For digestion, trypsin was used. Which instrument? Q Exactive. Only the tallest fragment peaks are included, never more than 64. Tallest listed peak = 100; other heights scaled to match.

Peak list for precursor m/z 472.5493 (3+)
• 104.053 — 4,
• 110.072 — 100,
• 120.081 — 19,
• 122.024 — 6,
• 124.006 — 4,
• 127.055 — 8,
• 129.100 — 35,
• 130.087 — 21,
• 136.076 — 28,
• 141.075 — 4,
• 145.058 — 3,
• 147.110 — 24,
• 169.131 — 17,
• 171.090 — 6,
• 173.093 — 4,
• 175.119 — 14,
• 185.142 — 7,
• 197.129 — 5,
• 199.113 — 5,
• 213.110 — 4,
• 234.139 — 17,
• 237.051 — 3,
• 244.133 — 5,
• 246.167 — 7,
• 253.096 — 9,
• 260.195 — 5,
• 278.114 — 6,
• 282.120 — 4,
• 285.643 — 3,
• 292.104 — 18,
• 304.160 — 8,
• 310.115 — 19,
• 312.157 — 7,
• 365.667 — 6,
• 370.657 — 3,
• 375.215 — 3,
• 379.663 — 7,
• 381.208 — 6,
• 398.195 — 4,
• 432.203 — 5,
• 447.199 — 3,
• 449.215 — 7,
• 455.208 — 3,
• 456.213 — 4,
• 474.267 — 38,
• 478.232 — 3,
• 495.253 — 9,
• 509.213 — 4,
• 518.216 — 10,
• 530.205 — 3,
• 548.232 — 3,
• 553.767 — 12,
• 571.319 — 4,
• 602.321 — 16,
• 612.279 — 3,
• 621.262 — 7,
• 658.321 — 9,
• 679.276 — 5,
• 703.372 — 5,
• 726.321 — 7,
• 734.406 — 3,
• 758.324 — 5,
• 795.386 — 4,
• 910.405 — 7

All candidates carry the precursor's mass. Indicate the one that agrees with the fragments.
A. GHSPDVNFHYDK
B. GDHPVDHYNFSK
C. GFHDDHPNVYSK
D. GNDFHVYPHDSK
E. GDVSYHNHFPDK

B, that is, GDHPVDHYNFSK. Count the b and y ions that match: 2 for A, 13 for B, 1 for C, 1 for D and 1 for E.

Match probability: 99%
Fragment annotation: 110.072 imm. H | 136.076 imm. Y | 147.110 y1 | 130.087 y1-NH3 | 120.081 imm. F | 310.115 b3 | 292.104 b3-H2O | 553.767 y9^2+ | 518.216 b9^2+ | 658.321 y5 | 495.253 y4 | 910.405 y7 | 379.663 b7^2+ | 449.215 int DHPV | 621.262 b6 | 726.321 int PVDHYN | 312.157 int PVD | 381.208 y3 | 278.114 int YN | 758.324 b7 | 197.129 int PV | 509.213 b9-H2O^2+ | 795.386 y6 | 282.120 a3 | 398.195 y6^2+ | 478.232 y4-NH3 | 612.279 int PVDHY | 447.199 y7-NH3^2+ | 145.058 a2 | 370.657 b7-H2O^2+